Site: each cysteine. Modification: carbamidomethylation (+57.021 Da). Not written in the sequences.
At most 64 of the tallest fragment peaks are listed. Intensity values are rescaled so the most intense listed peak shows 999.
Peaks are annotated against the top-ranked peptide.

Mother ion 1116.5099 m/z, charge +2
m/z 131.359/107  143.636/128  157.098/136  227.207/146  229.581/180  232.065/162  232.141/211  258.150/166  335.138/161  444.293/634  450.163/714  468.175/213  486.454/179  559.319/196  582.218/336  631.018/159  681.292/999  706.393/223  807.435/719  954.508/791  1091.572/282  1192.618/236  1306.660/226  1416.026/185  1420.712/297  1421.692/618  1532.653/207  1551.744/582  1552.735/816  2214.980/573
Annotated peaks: 232.141 is y(2) +GR, 444.293 is y(4) +LV, 559.319 is y(5) +D, 706.393 is y(6) +F, 807.435 is y(7) +T, 954.508 is y(8) +F, 1091.572 is y(9) +H, 1192.618 is y(10) +T, 1306.660 is y(11) +N, 1420.712 is y(12) +N, 1551.744 is y(13) +M, 468.175 is b(5), 582.218 is b(6) +N, 681.292 is b(7) +V, 335.138 is b(4)-H2O, 450.163 is b(5)-H2O, 157.098 is int. VG, 1552.735 is y(13) M+1
Possible sequences: {"(pyro)-QGPSDNVMNNTHFTFDLVGR": "very high"}
Precursor mass error: -0.6 ppm | From protein: Saccharopine dehydrogenase-like oxidoreductase (LOC113496382, A0A7E5VSQ4) | Organism: Trichoplusia ni | Measured neutral mass: 2231.005 Da | Stretches of unproven order: Q1-D5, L17-V18, G19-R20

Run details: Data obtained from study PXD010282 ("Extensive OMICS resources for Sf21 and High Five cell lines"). Organisms in this study: Spodoptera frugiperda and Trichoplusia ni. Digestion protease: trypsin. Processing: isotope clusters collapsed and converted to charge 1; other peaks left as measured.